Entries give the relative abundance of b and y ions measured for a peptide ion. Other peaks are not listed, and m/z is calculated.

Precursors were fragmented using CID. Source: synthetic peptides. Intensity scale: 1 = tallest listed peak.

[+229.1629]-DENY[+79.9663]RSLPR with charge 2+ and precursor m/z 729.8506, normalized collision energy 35
345.20=1.00 b1,
1114.50=0.56 y8,
594.27=0.29 b7²⁺,
272.17=0.26 y2,
1187.53=0.26 b7,
642.79=0.24 b8²⁺,
985.46=0.23 y7,
474.24=0.21 b2,
472.29=0.15 y4,
557.76=0.14 y8²⁺,
1284.58=0.13 b8,
987.41=0.12 b5,
385.26=0.11 y3,
588.28=0.10 b3,
871.42=0.08 y6,
436.21=0.07 y6²⁺,
628.39=0.06 y5,
494.21=0.05 b5²⁺,
831.31=0.05 b4,
493.23=0.04 y7²⁺,
537.73=0.03 b6²⁺

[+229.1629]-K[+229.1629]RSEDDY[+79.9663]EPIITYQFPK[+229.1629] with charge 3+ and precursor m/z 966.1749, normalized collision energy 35
886.44=1.00 b10²⁺,
473.33=0.96 y2,
1212.60=0.92 b15²⁺,
942.98=0.86 b11²⁺,
781.37=0.78 b8²⁺,
595.33=0.77 b6²⁺,
1012.57=0.67 y6,
537.82=0.58 b5²⁺,
1335.79=0.51 y9,
911.52=0.46 y5,
1139.06=0.44 b14²⁺,
620.40=0.40 y3,
1125.65=0.39 y7,
732.92=0.33 y10²⁺,
748.46=0.29 y4,
1074.63=0.24 b5,
376.28=0.22 y1,
829.90=0.17 b9²⁺,
993.50=0.13 b12²⁺,
1707.86=0.12 y11,
830.56=0.11 b3,
480.31=0.10 b4²⁺,
668.40=0.10 y9²⁺,
716.85=0.10 b7²⁺,
1189.66=0.10 b6,
1561.73=0.10 b8,
1822.89=0.08 y12,
587.43=0.07 b1,
1155.55=0.05 y16²⁺,
1464.83=0.05 y10,
372.27=0.04 b2²⁺,
1238.73=0.04 y8,
1432.69=0.04 b7,
415.78=0.03 b3²⁺,
619.87=0.03 y8²⁺,
743.53=0.03 b2,
1077.50=0.03 y15²⁺,
1771.87=0.03 b10,
854.43=0.02 y11²⁺,
1033.98=0.02 y14²⁺,
1261.12=0.02 b16²⁺,
1658.78=0.02 b9,
1884.95=0.02 b11,
506.79=0.01 y6²⁺,
959.60=0.01 b4,
1937.91=0.01 y13

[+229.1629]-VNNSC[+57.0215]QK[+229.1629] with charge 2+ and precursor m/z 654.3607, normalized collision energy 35
979.48=1.00 y6,
329.24=0.34 b1,
443.28=0.32 b2,
865.44=0.32 y5,
376.28=0.31 y1,
557.32=0.29 b3,
504.33=0.28 y2,
664.36=0.25 y3,
751.40=0.25 y4,
490.25=0.16 y6²⁺,
932.45=0.12 b6,
804.39=0.09 b5,
433.22=0.05 y5²⁺

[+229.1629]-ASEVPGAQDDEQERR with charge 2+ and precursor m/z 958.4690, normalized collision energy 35
1084.55=1.00 b9,
1199.57=0.79 b10,
832.39=0.67 y6,
616.35=0.63 b4,
517.28=0.59 b3,
717.36=0.54 y5,
1741.82=0.42 b14,
871.41=0.36 b14²⁺,
1300.59=0.24 y11,
588.32=0.22 y4,
700.33=0.22 y12²⁺,
1585.72=0.22 b13,
1328.62=0.16 b11,
1399.66=0.16 y12,
331.22=0.09 y2,
388.24=0.07 b2,
841.46=0.07 b7,
770.42=0.06 b6,
808.37=0.06 y14²⁺,
969.52=0.06 b8,
650.80=0.04 y11²⁺,
301.21=0.03 b1,
602.27=0.03 y10²⁺,
713.40=0.03 b5,
1456.68=0.03 b12,
1203.53=0.02 y10,
1615.73=0.02 y14,
1075.48=0.01 y8,
1146.51=0.01 y9

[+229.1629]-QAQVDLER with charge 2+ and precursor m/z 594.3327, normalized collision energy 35
771.42=1.00 b5,
417.25=0.80 y3,
1013.55=0.29 b7,
830.44=0.26 y7,
358.23=0.17 b1,
557.32=0.12 b3,
884.50=0.11 b6,
656.39=0.09 b4,
175.12=0.08 y1,
429.27=0.06 b2,
759.40=0.04 y6,
532.27=0.03 y4,
631.34=0.02 y5,
304.16=0.01 y2

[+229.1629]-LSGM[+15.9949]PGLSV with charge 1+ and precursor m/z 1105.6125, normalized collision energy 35
634.34=1.00 b4,
901.50=0.79 b7,
988.53=0.77 b8,
487.31=0.35 b3,
430.29=0.17 b2,
472.28=0.13 y5,
343.25=0.06 b1,
763.37=0.06 y8,
788.42=0.06 b6,
731.40=0.03 b5,
676.33=0.01 y7

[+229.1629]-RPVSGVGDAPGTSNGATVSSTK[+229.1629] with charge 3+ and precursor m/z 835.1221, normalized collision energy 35
499.29=1.00 b8²⁺,
651.39=0.64 y4,
718.38=0.33 y13²⁺,
926.99=0.31 b18²⁺,
997.56=0.30 b8,
750.46=0.26 y5,
851.50=0.24 y6,
1506.80=0.24 y14,
917.97=0.21 y18²⁺,
1068.60=0.21 b9,
877.46=0.19 b17²⁺,
564.36=0.18 y3,
762.90=0.17 b14²⁺,
970.51=0.16 b19²⁺,
826.93=0.15 b16²⁺,
979.56=0.11 y8,
376.28=0.10 y1,
477.32=0.10 y2,
534.80=0.10 b9²⁺,
662.36=0.07 b12²⁺,
961.49=0.07 y19²⁺,
811.42=0.06 y15²⁺,
1093.61=0.06 y9,
386.27=0.05 b1,
705.88=0.05 b13²⁺,
726.45=0.05 b5,
825.51=0.05 b6,
922.54=0.05 y7,
1014.02=0.05 b20²⁺,
1165.65=0.05 b10,
1180.64=0.05 y10,
583.33=0.04 b10²⁺,
1435.76=0.04 y13,
791.41=0.03 b15²⁺,
882.54=0.03 b7,
1059.55=0.03 y21²⁺,
363.73=0.02 b5²⁺,
413.26=0.02 b6²⁺,
441.77=0.02 b7²⁺,
582.39=0.02 b3,
641.35=0.02 y11²⁺,
669.42=0.02 b4,
1281.68=0.02 y11,
1323.72=0.02 b12,
1338.71=0.02 y12,
1524.80=0.02 b14,
490.28=0.01 y8²⁺,
839.93=0.01 y16²⁺,
1064.55=0.01 b21²⁺,
1222.67=0.01 b11,
1652.86=0.01 b16

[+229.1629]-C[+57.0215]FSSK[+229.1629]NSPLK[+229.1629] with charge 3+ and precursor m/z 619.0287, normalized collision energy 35
586.41=1.00 y3,
591.82=0.89 b6²⁺,
733.44=0.81 y9²⁺,
635.34=0.44 b7²⁺,
376.28=0.43 y1,
534.80=0.43 b5²⁺,
740.41=0.39 b9²⁺,
673.44=0.32 y4,
659.91=0.29 y8²⁺,
390.20=0.26 b1,
787.49=0.23 y5,
572.88=0.18 y6²⁺,
537.27=0.13 b2,
489.36=0.10 y2,
711.33=0.09 b4,
624.30=0.06 b3,
1269.67=0.04 b7,
683.86=0.03 b8²⁺,
1068.59=0.03 b5,
1182.63=0.02 b6,
293.71=0.01 y3²⁺,
394.25=0.01 y5²⁺,
1144.75=0.01 y6

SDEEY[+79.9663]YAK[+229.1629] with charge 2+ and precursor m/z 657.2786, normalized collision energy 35
376.28=1.00 y1,
610.38=0.90 y3,
447.31=0.75 y2,
704.18=0.43 b5,
938.28=0.43 b7,
853.41=0.39 y4,
867.24=0.26 b6,
556.25=0.22 y6²⁺,
491.73=0.14 y5²⁺,
461.15=0.12 b4,
982.45=0.07 y5,
332.11=0.06 b3,
613.76=0.03 y7²⁺,
203.07=0.02 b2,
427.21=0.01 y4²⁺

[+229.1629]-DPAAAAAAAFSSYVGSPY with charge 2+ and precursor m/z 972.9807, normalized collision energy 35
939.51=1.00 b9,
1666.83=0.86 b16,
1086.58=0.83 b10,
868.47=0.66 b8,
1006.45=0.63 y9,
1522.77=0.53 b14,
1077.49=0.44 y10,
859.38=0.41 y8,
797.44=0.39 b7,
1148.53=0.27 y11,
726.40=0.23 b6,
1423.71=0.17 b13,
1173.61=0.16 b11,
1219.56=0.16 y12,
279.13=0.15 y2,
655.36=0.15 b5,
584.32=0.11 b4,
1579.80=0.10 b15,
772.35=0.09 y7,
1600.76=0.09 y17,
423.19=0.08 y4,
522.26=0.08 y5,
1260.64=0.08 b12,
345.20=0.07 b1,
1361.64=0.07 y14,
685.32=0.06 y6,
1290.60=0.06 y13,
513.29=0.05 b3,
366.17=0.04 y3,
1432.67=0.04 y15,
442.25=0.01 b2

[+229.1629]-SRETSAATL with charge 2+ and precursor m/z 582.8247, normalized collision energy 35
517.28=1.00 b8²⁺,
466.75=0.50 b7²⁺,
932.50=0.24 b7,
431.24=0.17 b6²⁺,
233.15=0.08 y2,
861.46=0.08 b6,
395.72=0.06 b5²⁺,
473.30=0.05 b2,
1033.55=0.04 b8,
352.20=0.03 b4²⁺,
602.35=0.03 b3,
563.30=0.02 y6,
790.43=0.02 b5,
848.45=0.02 y8,
304.19=0.01 y3,
424.73=0.01 y8²⁺,
703.39=0.01 b4